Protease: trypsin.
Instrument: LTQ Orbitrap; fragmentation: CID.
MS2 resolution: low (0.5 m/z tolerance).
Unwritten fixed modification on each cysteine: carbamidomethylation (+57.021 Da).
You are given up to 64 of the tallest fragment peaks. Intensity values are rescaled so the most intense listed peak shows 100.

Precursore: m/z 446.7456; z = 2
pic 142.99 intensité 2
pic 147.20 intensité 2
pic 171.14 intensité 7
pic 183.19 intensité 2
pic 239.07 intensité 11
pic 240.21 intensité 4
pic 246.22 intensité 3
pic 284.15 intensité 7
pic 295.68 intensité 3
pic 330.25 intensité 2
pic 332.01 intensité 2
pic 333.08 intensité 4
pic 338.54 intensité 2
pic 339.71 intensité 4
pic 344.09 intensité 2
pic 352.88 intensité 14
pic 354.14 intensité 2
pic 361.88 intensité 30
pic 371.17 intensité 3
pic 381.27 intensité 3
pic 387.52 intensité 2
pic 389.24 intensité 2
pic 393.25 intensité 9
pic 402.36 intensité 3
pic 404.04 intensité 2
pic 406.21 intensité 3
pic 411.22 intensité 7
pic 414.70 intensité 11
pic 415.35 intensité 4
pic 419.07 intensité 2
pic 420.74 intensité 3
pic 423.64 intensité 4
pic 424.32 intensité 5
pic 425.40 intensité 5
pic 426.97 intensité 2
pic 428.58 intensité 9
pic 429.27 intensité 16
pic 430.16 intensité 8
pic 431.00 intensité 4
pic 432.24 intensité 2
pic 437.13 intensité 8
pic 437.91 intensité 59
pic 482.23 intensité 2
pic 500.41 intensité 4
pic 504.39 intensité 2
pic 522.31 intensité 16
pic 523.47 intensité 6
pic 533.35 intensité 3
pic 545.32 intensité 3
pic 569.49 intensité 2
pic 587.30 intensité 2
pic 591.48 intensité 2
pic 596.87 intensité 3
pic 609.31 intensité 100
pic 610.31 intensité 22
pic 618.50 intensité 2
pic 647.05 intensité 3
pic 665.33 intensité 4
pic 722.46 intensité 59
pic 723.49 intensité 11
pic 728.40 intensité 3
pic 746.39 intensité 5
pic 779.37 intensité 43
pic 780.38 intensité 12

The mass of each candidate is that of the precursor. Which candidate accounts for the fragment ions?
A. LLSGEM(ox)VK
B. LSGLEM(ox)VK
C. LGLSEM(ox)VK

The answer is C. Matched b and y ions: 9 for A, 9 for B and 14 for C.

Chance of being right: 0.99
Explained peaks:
ion	m/z
y1	147.20
b2	171.14
y2	246.22
b3	284.15
y6-H2O 2+	352.88
y6 2+	361.88
b4	371.17
y3	393.25
prec-H2O 2+	437.91
b5-H2O	482.23
b5	500.41
y4	522.31
y4 13C	523.47
y5	609.31
y5 13C	610.31
y6	722.46
y6 13C	723.49
b7-H2O	728.40
b7	746.39
y7	779.37
y7 13C	780.38